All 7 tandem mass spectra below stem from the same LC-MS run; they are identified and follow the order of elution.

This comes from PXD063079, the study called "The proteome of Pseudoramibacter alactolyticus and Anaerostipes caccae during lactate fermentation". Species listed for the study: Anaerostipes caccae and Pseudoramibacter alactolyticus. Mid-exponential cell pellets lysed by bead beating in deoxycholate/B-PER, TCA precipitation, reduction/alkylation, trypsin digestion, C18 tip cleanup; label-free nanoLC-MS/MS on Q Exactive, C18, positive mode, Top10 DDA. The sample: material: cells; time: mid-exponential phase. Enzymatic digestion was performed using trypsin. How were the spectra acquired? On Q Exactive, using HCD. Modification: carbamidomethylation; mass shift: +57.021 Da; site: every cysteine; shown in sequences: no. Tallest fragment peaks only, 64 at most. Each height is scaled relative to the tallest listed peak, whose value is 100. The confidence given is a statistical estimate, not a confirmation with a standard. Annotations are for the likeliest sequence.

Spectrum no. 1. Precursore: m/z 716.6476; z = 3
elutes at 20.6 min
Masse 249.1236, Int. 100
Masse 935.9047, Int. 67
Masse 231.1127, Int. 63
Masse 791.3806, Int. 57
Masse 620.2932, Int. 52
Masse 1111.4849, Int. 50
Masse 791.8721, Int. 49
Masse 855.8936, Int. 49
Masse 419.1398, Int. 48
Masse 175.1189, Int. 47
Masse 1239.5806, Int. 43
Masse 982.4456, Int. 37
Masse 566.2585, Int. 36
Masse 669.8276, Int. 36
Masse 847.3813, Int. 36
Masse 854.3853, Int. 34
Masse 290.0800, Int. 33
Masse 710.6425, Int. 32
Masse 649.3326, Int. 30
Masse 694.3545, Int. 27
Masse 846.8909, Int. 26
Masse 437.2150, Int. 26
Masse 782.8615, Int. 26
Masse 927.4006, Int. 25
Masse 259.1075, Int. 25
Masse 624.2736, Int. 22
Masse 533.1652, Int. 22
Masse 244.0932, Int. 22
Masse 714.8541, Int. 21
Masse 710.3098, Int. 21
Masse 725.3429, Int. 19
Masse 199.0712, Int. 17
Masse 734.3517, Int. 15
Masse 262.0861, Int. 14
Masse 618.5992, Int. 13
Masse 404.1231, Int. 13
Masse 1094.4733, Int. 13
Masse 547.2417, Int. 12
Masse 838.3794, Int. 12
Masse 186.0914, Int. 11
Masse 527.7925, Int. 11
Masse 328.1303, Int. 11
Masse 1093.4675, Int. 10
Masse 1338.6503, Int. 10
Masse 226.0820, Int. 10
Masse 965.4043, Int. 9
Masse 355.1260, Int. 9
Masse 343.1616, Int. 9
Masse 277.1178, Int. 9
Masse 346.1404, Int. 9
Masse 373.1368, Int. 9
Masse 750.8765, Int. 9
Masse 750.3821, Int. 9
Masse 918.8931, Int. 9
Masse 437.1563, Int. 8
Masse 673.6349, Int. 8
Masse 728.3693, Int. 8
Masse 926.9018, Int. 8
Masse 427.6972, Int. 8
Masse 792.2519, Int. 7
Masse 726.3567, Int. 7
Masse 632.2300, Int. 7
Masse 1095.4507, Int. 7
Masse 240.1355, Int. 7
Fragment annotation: y1 175.1189; y3 437.2150; y4 566.2585; y5 694.3545; y6 854.3853; y6++ 427.6972; y7 982.4456; y8 1111.4849; y9 1239.5806; y9++ 620.2932; y10 1338.6503; y10++ 669.8276; y11++ 734.3517; y12++ 791.3806; y13++ 855.8936; y14++ 935.9047; y14+++ 624.2736; b2 277.1178; b3 437.1563; y8-H2O 1093.4675; y8-NH3 1094.4733; y8-H2O++ 547.2417; y11-H2O++ 725.3429; y12-NH3++ 782.8615; y13-H2O++ 846.8909; y13-NH3++ 847.3813; y14-H2O++ 926.9018; y14-NH3++ 927.4006; b2-H2O 259.1075; b3-H2O 419.1398; b6-NH3 792.2519; a2 249.1236; precursor-H2O+++ 710.3098; precursor-NH3+++ 710.6425; internal EN-H2O 226.0820; internal EN 244.0932; internal CE-CO 262.0861; internal CE 290.0800; internal NEV 343.1616; internal ENE-H2O 355.1260; internal ENE 373.1368; internal CEN 404.1231; internal CENE 533.1652
Candidates, best first:
1) EFCENEVKEQCKEFDR isolated at M+1: 0.99
Mods: only the fixed ones
Molecular formula: C89H135N25O33S2
Organism: Anaerostipes caccae
Measured neutral mass: 2146.921 Da (M+1 peak)
Order not fixed by the main ion series: E1-F2, F14-D15

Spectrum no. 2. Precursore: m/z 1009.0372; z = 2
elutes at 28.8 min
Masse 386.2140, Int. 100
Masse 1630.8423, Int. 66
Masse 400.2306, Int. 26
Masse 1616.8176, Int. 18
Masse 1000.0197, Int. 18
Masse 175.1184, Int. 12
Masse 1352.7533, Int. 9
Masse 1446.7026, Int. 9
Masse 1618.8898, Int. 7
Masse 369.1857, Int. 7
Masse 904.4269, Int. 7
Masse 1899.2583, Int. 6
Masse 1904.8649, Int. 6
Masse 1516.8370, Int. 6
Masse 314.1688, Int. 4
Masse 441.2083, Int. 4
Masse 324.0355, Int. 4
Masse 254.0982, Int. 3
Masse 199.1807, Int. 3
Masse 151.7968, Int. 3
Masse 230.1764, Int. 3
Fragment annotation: y1 175.1184; y3 386.2140; y13 1446.7026; y15 1616.8176; b3 400.2306; b13 1352.7533; b15 1630.8423; y3-NH3 369.1857; precursor-NH3++ 1000.0197; internal AIE 314.1688
Candidates, best first:
1) RKDGIPATVTAIEYDPNR isolated at M+1: 0.90
Mods: none
Molecular formula: C87H142N26O29
Organism: Anaerostipes caccae
Measured neutral mass: 2016.060 Da (M+1 peak)
Order not fixed by the main ion series: R1-D3, G4-I5, P6-E13, Y14-D15, P16-N17

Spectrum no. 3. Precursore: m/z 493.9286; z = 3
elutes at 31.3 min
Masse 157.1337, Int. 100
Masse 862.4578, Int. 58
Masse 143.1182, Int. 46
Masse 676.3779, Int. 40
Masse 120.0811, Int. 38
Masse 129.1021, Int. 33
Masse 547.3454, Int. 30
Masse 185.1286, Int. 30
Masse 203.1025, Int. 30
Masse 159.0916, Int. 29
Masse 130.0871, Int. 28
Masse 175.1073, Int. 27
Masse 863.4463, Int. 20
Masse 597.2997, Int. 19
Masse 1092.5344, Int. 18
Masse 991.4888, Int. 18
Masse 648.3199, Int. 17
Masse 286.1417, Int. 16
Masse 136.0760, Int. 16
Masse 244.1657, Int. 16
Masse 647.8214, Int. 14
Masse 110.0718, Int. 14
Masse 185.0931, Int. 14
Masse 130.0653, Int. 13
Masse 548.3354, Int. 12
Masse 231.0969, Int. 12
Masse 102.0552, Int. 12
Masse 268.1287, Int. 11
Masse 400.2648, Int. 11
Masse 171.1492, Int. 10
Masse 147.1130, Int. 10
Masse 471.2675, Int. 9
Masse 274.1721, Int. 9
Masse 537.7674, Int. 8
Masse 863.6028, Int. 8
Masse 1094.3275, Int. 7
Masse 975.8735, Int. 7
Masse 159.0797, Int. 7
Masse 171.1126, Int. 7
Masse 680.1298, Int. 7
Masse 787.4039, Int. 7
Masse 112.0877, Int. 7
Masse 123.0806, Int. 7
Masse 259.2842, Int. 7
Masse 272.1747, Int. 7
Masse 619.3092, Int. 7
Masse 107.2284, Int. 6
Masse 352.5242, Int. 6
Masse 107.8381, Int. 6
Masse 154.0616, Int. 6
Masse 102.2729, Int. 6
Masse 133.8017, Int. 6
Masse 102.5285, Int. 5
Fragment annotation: y1 147.1130; y2 244.1657; y3 400.2648; y4 547.3454; y4++ 274.1721; y5 676.3779; y6 862.4578; y7 991.4888; y8 1092.5344; y9++ 597.2997; y10++ 647.8214; b2 185.1286; y1-H2O 129.1021; y1-NH3 130.0871; y8-H2O++ 537.7674; a2 157.1337; internal TT-CO 175.1073; internal TT-H2O 185.0931; internal TT 203.1025; internal TE 231.0969; immonium E 102.0552; immonium R-NH3 112.0877; immonium F 120.0811; immonium W 159.0916; y10++ 13C 648.3199
Candidates, best first:
1) ALTTTEWEFRPK isolated at M+1: 0.99
Mods: none
Molecular formula: C68H103N17O20
Organism: Anaerostipes caccae
Measured neutral mass: 1478.764 Da (M+1 peak)
Order not fixed by the main ion series: A1-L2

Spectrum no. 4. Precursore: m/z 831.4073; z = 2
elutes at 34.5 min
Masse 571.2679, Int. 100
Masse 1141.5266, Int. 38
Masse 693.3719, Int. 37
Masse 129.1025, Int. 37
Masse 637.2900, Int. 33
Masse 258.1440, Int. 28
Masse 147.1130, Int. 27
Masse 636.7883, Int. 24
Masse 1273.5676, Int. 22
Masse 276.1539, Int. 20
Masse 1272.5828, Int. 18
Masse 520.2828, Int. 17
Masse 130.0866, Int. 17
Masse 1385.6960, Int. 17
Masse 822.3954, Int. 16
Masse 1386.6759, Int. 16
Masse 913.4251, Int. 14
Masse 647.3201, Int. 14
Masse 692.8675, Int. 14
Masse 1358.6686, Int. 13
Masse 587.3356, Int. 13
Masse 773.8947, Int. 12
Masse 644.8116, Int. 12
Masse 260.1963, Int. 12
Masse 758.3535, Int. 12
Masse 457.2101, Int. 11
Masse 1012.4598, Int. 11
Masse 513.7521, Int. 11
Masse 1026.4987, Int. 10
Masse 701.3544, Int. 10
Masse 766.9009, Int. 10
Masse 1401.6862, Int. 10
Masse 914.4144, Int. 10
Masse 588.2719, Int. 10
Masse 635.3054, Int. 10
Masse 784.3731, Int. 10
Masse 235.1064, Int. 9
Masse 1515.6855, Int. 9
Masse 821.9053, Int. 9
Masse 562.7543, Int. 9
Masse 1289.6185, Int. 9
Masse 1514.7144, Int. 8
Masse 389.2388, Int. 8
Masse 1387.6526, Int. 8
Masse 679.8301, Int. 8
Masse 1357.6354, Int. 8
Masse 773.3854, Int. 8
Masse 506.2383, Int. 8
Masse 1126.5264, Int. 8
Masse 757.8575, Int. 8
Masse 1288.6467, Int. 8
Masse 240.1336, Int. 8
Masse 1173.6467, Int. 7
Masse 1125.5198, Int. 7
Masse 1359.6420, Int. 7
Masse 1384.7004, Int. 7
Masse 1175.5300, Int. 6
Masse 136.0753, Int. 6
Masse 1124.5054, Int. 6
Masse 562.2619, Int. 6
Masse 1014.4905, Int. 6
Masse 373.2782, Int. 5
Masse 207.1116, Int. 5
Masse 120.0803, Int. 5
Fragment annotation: y1 147.1130; y2 276.1539; y3 389.2388; y4 520.2828; y5 635.3054; y8 1014.4905; y12++ 773.3854; b5 647.3201; b6 784.3731; b7 913.4251; b7++ 457.2101; b8 1026.4987; b8++ 513.7521; b9 1141.5266; b9++ 571.2679; b10 1272.5828; b10++ 636.7883; b12 1514.7144; b12++ 757.8575; y1-H2O 129.1025; y1-NH3 130.0866; y2-H2O 258.1440; b9-NH3 1124.5054; b9-H2O++ 562.2619; b9-NH3++ 562.7543; a2 235.1064; precursor-H2O++ 821.9053; precursor-NH3++ 822.3954; immonium F 120.0803; b10++ 13C 637.2900; b12++ 13C 758.3535
Candidates, best first:
1) DFIRDHEIDMIEK isolated at M+1: 0.99
Mods: none
Molecular formula: C72H113N19O24S
Organism: Anaerostipes caccae
Measured neutral mass: 1660.800 Da (M+1 peak)
Order not fixed by the main ion series: F2-D5

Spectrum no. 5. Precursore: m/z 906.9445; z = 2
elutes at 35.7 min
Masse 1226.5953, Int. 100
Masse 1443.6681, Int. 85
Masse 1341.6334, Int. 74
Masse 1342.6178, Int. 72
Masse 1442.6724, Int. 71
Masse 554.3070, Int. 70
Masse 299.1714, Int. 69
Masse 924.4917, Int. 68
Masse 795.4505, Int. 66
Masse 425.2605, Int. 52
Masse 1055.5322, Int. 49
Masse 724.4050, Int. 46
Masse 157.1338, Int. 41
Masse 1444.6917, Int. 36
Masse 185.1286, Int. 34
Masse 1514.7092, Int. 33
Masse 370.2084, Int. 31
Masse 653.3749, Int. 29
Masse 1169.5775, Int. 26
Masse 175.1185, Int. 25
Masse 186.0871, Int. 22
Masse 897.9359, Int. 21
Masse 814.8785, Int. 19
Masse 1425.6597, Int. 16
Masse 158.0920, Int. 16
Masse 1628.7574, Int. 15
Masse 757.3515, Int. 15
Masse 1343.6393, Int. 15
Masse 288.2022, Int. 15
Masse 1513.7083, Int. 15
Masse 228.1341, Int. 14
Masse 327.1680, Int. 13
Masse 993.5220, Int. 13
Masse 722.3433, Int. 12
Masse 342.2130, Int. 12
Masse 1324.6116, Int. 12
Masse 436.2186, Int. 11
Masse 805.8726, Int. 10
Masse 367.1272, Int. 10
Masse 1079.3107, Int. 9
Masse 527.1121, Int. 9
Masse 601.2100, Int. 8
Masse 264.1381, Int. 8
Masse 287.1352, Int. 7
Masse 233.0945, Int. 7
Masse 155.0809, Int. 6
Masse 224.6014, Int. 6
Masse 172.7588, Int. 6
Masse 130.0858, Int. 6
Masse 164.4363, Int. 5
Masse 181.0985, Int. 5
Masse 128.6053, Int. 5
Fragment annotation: y1 175.1185; y2 288.2022; y3 425.2605; y4 554.3070; y5 653.3749; y6 724.4050; y7 795.4505; y8 924.4917; y9 1055.5322; y10 1169.5775; y11 1226.5953; y12 1341.6334; y13 1442.6724; y14 1513.7083; b2 185.1286; b3 299.1714; b4 370.2084; b8 757.3515; y1-NH3 158.0920; y12-NH3 1324.6116; y13-NH3 1425.6597; y15-NH3++ 805.8726; a2 157.1338; a4 342.2130; precursor-NH3++ 897.9359; internal NA 186.0871; internal LN 228.1341; internal NAT 287.1352; y13 13C 1443.6681; y14 13C 1514.7092
Candidates, best first:
1) ALNATDGNMEAAVEHLR isolated at M+1: 0.99
Mods: none
Molecular formula: C74H122N24O27S
Organism: Anaerostipes caccae
Measured neutral mass: 1811.874 Da (M+1 peak)
Order not fixed by the main ion series: A1-L2

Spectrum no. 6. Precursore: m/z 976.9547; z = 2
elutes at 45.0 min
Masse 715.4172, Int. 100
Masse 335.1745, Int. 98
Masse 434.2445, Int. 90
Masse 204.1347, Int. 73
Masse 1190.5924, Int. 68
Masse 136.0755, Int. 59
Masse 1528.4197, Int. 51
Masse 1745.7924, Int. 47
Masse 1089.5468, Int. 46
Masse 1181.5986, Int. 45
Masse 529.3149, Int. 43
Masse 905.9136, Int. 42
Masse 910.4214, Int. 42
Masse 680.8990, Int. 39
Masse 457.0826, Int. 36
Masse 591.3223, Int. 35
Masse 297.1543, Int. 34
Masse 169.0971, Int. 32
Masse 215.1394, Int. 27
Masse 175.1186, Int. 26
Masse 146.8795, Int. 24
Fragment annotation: y2 204.1347; y3 335.1745; y4 434.2445; y7 715.4172; y10 1089.5468; y11 1190.5924; internal PA 169.0971; immonium Y 136.0755
Candidates, best first:
1) YSFNSYTMNEPAIVMGK isolated at M+1: 0.90
Mods: none
Molecular formula: C87H130N20O27S2
Organism: Anaerostipes caccae
Measured neutral mass: 1951.895 Da (M+1 peak)
Order not fixed by the main ion series: Y1-Y6, M8-E10, P11-I13, G16-K17

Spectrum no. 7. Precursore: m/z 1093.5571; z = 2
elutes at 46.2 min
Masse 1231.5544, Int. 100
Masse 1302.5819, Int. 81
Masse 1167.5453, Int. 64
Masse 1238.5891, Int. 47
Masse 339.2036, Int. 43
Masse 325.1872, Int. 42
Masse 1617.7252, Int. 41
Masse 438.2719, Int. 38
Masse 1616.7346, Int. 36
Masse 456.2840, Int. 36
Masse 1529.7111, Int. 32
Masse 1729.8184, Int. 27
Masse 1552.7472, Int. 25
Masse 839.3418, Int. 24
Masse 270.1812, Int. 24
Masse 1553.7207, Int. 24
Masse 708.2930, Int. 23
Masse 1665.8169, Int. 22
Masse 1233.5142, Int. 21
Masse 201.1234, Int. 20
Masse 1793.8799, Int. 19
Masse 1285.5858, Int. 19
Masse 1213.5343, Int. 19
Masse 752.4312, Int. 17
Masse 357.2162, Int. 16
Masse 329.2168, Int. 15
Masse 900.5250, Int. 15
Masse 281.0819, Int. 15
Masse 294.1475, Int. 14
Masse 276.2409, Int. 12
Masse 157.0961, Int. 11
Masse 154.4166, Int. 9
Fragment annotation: y2 294.1475; y10 1231.5544; y11 1302.5819; y13 1529.7111; y14 1616.7346; y15 1729.8184; b2 157.0961; b3 270.1812; b4 357.2162; b5 456.2840; y10-CH4SO 1167.5453; y10-H2O 1213.5343; y11-CH4SO 1238.5891; y14-CH4SO 1552.7472; y15-CH4SO 1665.8169; b4-H2O 339.2036; b5-H2O 438.2719; b8-H2O 752.4312; a4 329.2168; internal IS 201.1234; internal PQETHD 708.2930; y14 13C 1617.7252
Candidates, best first:
1) GVISVLSNIAPQETHDMVM(+15.99)K isolated at M+1: 0.85
2) GVISVLSNIAPQETHDM(+15.99)VMK isolated at M+1: 0.05
The peaks do not settle the modification site.
Mods: oxidation on M19
Molecular formula: C93H157N25O31S2
Organism: Anaerostipes caccae
Measured neutral mass: 2185.100 Da (M+1 peak)
Order not fixed by the main ion series: G1-V2, N8-I9, P11-V18, M19-K20